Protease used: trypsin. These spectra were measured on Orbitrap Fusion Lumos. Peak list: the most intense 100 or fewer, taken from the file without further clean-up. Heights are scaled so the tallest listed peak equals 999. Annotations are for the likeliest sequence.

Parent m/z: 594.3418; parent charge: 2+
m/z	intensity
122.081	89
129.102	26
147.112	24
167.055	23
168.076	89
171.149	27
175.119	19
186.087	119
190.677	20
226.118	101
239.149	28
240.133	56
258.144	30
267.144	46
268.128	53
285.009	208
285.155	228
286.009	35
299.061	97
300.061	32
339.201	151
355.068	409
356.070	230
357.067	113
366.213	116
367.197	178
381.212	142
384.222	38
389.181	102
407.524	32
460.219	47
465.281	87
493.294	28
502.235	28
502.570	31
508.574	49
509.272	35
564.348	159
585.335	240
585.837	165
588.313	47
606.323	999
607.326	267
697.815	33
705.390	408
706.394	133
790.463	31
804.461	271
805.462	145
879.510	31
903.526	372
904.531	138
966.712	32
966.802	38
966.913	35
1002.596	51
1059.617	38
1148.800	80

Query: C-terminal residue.
K, that is, lysine.

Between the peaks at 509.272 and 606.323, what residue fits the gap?
Peak-to-peak difference 97.051; matches proline (P), residue mass 97.053.

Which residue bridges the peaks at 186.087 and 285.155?
Difference 99.068, in line with valine (V) (residue mass 99.068).

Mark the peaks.
147.11 → y1+
381.21 → y3+
509.27 → y4+
606.32 → y5+
705.39 → y6+
804.46 → y7+
903.53 → y8+
1002.60 → y9+
1059.62 → y10+
186.09 → b2+
285.16 → b3+
384.22 → b4+
129.10 → y1-H2O+
168.08 → b2-H2O+
267.14 → b3-H2O+
268.13 → b3-NH3+
366.21 → b4-H2O+
367.20 → b4-NH3+
465.28 → b5-H2O+
564.35 → b6-H2O+
585.34 → p-H2O++
226.12 → int PQ
389.18 → int PQY
460.22 → int PQYA
585.84 → p-H2O++ iso1
607.33 → y5+ iso1
706.39 → y6+ iso1
805.46 → y7+ iso1
904.53 → y8+ iso1

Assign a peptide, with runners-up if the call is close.
  QGVVVVPQYAK (prob. 99%)